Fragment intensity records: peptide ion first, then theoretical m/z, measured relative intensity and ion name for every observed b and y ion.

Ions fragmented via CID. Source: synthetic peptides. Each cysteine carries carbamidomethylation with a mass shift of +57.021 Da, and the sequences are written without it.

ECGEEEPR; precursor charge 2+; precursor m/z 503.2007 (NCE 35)
175.119|11 (y1+);
272.172|100 (y2+);
290.081|5 (b2+);
330.153|2 (y5++);
347.102|5 (b3+);
358.664|3 (y6++);
401.214|34 (y3+);
438.679|8 (y7++);
476.145|11 (b4+);
530.257|41 (y4+);
605.187|5 (b5+);
659.299|13 (y5+);
716.321|57 (y6+);
734.230|7 (b6+);
831.283|5 (b7+);
876.352|5 (y7+)

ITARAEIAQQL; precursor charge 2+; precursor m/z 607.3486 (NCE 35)
257.161|2 (b5++);
260.160|13 (y2+);
388.219|7 (y3+);
413.743|3 (b8++);
442.277|10 (b4+);
459.256|18 (y4+);
477.772|15 (b9++);
500.283|2 (y9++);
513.314|4 (b5+);
541.801|100 (b10++);
550.807|5 (y10++);
572.340|12 (y5+);
642.357|17 (b6+);
701.383|3 (y6+);
755.441|53 (b7+);
772.420|3 (y7+);
826.478|40 (b8+);
954.537|41 (b9+);
999.558|3 (y9+);
1082.595|1 (b10+)

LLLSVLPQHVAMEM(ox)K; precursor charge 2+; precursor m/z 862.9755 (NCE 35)
294.148|3 (y2+);
340.259|3 (b3+);
423.191|3 (y3+);
427.292|4 (b4+);
431.202|2 (y7++);
495.231|2 (y8++);
501.311|2 (b9++);
526.360|16 (b5+);
543.757|5 (y9++);
550.845|3 (b10++);
554.231|5 (y4+);
586.364|4 (b11++);
600.299|7 (y10++);
625.268|10 (y5+);
639.444|7 (b6+);
649.833|6 (y11++);
651.884|4 (b12++);
693.349|11 (y12++);
716.405|9 (b13++);
724.337|9 (y6+);
736.497|4 (b7+);
749.891|19 (y13++);
789.923|9 (b14++);
806.433|17 (y14++);
989.454|4 (y8+);
1001.614|5 (b9+);
1086.507|100 (y9+);
1100.683|11 (b10+);
1171.720|10 (b11+);
1199.591|38 (y10+);
1298.660|6 (y11+);
1302.760|6 (b12+);
1385.692|4 (y12+);
1431.803|8 (b13+);
1578.838|7 (b14+)

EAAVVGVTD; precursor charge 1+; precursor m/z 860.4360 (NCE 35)
371.193|6 (b4+);
470.261|12 (b5+);
490.251|16 (y5+);
527.282|29 (b6+);
589.319|4 (y6+);
626.351|100 (b7+);
660.356|6 (y7+);
727.398|63 (b8+)

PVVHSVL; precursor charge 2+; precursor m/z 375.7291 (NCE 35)
132.102|13 (y1+);
197.128|9 (b2+);
217.132|4 (b4++);
228.134|1 (y4++);
231.170|8 (y2+);
260.648|22 (b5++);
296.197|100 (b3+);
310.182|97 (b6++);
318.202|5 (y3+);
433.256|12 (b4+);
455.261|5 (y4+);
520.288|21 (b5+);
554.330|20 (y5+);
619.356|28 (b6+);
653.398|4 (y6+)

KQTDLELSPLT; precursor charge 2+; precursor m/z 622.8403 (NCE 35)
358.208|2 (b3+);
417.234|32 (y4+);
458.243|2 (b8++);
473.235|4 (b4+);
530.318|7 (y5+);
563.311|44 (b10++);
586.320|18 (b5+);
659.361|14 (y6+);
715.362|21 (b6+);
772.445|3 (y7+);
828.446|66 (b7+);
887.472|2 (y8+);
915.478|100 (b8+);
988.520|2 (y9+);
1012.531|3 (b9+);
1125.615|11 (b10+)

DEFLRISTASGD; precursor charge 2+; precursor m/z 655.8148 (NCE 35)
191.066|2 (y2+);
245.077|7 (b2+);
278.098|34 (y3+);
349.135|16 (y4+);
392.145|11 (b3+);
450.183|39 (y5+);
460.246|3 (y9++);
481.751|2 (b8++);
505.229|9 (b4+);
517.269|11 (b9++);
533.780|17 (y10++);
537.215|31 (y6+);
560.785|40 (b10++);
589.296|36 (b11++);
598.301|8 (y11++);
661.330|7 (b5+);
774.414|44 (b6+);
806.400|21 (y8+);
861.446|66 (b7+);
919.484|16 (y9+);
962.494|42 (b8+);
1033.531|100 (b9+);
1066.553|11 (y10+);
1120.563|22 (b10+)

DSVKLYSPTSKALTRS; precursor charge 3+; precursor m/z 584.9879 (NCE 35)
203.066|2 (b2+);
302.135|1 (b3+);
338.211|3 (y6++);
363.199|7 (y3+);
381.727|6 (y7++);
430.230|3 (b4+);
432.251|2 (y8++);
445.735|2 (b8++);
476.283|24 (y4+);
480.777|24 (y9++);
496.258|3 (b9++);
524.293|24 (y10++);
539.774|3 (b10++);
543.314|15 (b5+);
547.320|100 (y5+);
605.825|25 (y11++);
639.340|6 (b12++);
662.367|78 (y12++);
675.415|11 (y6+);
695.882|2 (b13++);
706.377|9 (b6+);
726.414|53 (y13++);
746.406|1 (b14++);
762.447|13 (y7+);
775.949|9 (y14++);
793.409|10 (b7+);
824.457|3 (b15++);
863.495|4 (y8+);
960.547|5 (y9+);
991.509|4 (b9+);
1047.579|3 (y10+);
1078.542|3 (b10+)

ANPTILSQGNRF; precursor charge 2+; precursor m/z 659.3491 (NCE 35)
322.187|3 (y2+);
384.188|1 (b4+);
436.230|3 (y3+);
493.252|12 (y4+);
497.272|4 (b5+);
566.809|100 (y10++);
576.810|35 (b11++);
610.356|12 (b6+);
621.310|6 (y5+);
697.388|3 (b7+);
708.342|21 (y6+);
821.426|24 (y7+);
825.446|5 (b8+);
882.468|2 (b9+);
934.510|4 (y8+);
996.511|2 (b10+);
1035.558|1 (y9+);
1132.611|5 (y10+)

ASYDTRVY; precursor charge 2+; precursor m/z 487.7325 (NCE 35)
159.076|10 (b2+);
182.081|34 (y1+);
281.150|16 (y2+);
322.140|2 (b3+);
347.661|5 (b6++);
397.196|13 (b7++);
408.698|100 (y6++);
437.167|26 (b4+);
452.214|14 (y7++);
538.214|32 (b5+);
653.325|50 (y5+);
694.315|26 (b6+);
793.384|84 (b7+);
816.389|67 (y6+);
903.421|3 (y7+)

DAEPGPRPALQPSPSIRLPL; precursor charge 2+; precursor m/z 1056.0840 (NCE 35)
723.342|1 (b7+);
795.509|2 (y7+);
821.494|2 (y15++);
885.468|10 (b17++);
891.432|1 (b9+);
898.531|100 (y17++);
942.010|5 (b18++);
963.052|2 (y18++);
979.594|5 (y9+);
990.537|2 (b19++);
998.571|75 (y19++);
1132.575|4 (b11+);
1316.659|2 (b13+);
1388.826|6 (y13+)

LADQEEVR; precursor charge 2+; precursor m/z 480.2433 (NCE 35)
175.119|36 (y1+);
185.128|78 (b2+);
274.187|53 (y2+);
300.155|31 (b3+);
330.669|8 (y5++);
388.183|72 (y6++);
403.230|44 (y3+);
423.701|44 (y7++);
428.214|36 (b4+);
532.273|53 (y4+);
557.257|14 (b5+);
660.331|28 (y5+);
686.299|14 (b6+);
775.358|100 (y6+);
785.368|6 (b7+);
846.395|14 (y7+)